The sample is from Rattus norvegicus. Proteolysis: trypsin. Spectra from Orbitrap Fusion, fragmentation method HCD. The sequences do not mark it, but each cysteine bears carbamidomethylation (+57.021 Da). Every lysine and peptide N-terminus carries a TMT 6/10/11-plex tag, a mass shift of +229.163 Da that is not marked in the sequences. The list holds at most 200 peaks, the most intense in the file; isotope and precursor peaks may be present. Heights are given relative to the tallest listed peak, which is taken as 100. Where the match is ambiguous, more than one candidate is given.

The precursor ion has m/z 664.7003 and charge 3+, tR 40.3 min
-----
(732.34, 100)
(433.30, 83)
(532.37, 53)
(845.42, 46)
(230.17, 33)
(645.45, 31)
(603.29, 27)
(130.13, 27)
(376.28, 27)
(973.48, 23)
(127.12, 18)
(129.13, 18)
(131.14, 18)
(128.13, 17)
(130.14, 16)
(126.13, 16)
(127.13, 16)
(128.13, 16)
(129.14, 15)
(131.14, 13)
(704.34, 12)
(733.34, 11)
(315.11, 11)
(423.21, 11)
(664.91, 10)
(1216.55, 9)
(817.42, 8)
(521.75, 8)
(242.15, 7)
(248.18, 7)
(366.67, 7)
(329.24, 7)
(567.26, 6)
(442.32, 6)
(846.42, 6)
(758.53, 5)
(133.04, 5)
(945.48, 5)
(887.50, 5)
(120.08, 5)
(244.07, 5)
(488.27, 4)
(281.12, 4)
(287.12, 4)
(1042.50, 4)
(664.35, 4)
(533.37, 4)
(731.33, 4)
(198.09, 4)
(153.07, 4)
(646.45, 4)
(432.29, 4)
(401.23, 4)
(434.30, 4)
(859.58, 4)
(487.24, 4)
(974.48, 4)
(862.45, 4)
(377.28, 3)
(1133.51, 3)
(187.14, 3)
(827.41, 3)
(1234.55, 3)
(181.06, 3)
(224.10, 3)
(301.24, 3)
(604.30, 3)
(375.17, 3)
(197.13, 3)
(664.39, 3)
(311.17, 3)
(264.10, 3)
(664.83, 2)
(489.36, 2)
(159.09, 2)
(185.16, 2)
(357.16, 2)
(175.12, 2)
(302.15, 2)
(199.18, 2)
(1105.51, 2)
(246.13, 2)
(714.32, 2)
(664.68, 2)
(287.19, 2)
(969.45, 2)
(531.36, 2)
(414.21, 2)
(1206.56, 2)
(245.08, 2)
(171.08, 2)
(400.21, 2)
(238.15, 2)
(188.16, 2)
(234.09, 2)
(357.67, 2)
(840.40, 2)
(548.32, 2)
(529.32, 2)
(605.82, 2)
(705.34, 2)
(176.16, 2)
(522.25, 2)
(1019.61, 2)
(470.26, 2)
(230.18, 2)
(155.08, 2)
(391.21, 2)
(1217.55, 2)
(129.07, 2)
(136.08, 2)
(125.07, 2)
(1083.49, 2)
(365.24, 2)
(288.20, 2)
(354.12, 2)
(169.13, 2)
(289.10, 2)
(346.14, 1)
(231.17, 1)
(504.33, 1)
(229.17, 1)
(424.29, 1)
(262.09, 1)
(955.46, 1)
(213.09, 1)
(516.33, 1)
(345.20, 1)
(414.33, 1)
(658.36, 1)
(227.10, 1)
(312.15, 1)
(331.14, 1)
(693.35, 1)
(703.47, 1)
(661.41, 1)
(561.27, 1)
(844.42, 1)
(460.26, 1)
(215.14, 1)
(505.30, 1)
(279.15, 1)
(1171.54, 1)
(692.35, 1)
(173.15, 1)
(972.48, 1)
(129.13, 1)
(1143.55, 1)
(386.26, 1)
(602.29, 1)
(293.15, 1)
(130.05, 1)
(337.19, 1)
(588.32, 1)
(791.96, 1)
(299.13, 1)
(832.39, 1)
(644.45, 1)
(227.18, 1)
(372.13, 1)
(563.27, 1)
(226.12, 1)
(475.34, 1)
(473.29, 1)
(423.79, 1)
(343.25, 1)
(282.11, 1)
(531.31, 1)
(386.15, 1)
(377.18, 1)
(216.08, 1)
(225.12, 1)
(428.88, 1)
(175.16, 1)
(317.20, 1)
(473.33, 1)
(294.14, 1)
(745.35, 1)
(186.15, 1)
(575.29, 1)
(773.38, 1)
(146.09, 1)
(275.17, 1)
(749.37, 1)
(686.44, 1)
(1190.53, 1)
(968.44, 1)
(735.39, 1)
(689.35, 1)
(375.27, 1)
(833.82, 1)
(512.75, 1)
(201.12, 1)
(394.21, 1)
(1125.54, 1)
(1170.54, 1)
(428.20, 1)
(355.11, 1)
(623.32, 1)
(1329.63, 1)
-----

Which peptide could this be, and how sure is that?
GNSDELQCTLLVGK
Confidence in the match: near certain

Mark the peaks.
126.13 tag reporter | 127.12 tag reporter | 127.13 tag reporter | 128.13 tag reporter | 128.13 tag reporter | 129.13 tag reporter | 129.13 tag reporter | 129.14 tag reporter | 130.13 tag reporter | 130.14 tag reporter | 131.14 tag reporter | 131.14 tag reporter | 133.04 imm. C(cam) | 187.14 internal TL-CO | 197.13 internal TL-H2O | 199.18 internal LL-CO | 215.14 internal TL | 227.18 internal LL | 230.17 cleaved tag | 231.17 cleaved tag isotope | 234.09 internal CT-CO | 242.15 internal LQ | 244.07 internal CT-H2O | 245.08 internal DE | 262.09 internal CT | 287.19 b1 | 289.10 internal QC | 357.16 internal CTL-H2O | 375.17 internal CTL | 376.28 y1 | 377.28 y1 isotope | 401.23 b2 | 433.30 y2 | 434.30 y2 isotope | 470.26 b3-H2O | 488.27 b3 | 532.37 y3 | 533.37 y3 isotope | 603.29 b4 | 604.30 b4 isotope | 645.45 y4 | 646.45 y4 isotope | 704.34 a5 | 705.34 a5 isotope | 714.32 b5-H2O | 732.34 b5 | 733.34 b5 isotope | 758.53 y5 | 817.42 a6 | 827.41 b6-H2O | 845.42 b6 | 846.42 b6 isotope | 859.58 y6 | 945.48 a7 | 955.46 b7-H2O | 973.48 b7 | 974.48 b7 isotope | 1019.61 y7 | 1105.51 a8 | 1133.51 b8 | 1206.56 a9 | 1216.55 b9-H2O | 1217.55 b9-H2O isotope | 1234.55 b9 | 1329.63 b10-H2O

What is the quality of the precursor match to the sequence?
Compared with the calculated m/z (664.6994), the error amounts to +1.4 ppm.